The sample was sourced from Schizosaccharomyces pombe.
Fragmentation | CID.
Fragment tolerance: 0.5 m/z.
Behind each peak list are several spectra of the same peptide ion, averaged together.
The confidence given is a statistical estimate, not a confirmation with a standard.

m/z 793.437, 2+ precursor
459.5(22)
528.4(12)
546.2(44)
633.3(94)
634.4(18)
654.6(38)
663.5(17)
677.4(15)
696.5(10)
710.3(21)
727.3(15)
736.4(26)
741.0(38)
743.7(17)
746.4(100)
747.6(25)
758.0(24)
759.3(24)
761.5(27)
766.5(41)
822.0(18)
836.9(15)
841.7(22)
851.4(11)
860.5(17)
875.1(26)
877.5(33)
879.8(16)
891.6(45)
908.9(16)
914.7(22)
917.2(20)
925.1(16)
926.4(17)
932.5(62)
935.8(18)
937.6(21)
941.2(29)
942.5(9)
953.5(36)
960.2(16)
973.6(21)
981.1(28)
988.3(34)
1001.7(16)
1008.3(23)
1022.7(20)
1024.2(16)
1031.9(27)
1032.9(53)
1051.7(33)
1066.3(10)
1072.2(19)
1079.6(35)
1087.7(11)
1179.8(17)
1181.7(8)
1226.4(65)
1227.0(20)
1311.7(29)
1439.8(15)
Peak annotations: {"y5": 546.2, "y6": 633.3, "y6 iso1": 634.4, "y12++": 663.5, "y7": 746.4, "y7 iso1": 747.6, "y9": 932.5, "b8": 953.5, "y10": 1079.6, "b12": 1311.7, "b13": 1439.8}
Possible identities:
  IFVFM[Oxidation]SVLSSALQK (prob. 0.99)
PTMs: oxidation on M5 | Formula: C74H120N16O20S | Theoretical neutral mass: 1584.8586 Da | Backbone bonds with an ion: 8 of 13 | Organism: Schizosaccharomyces pombe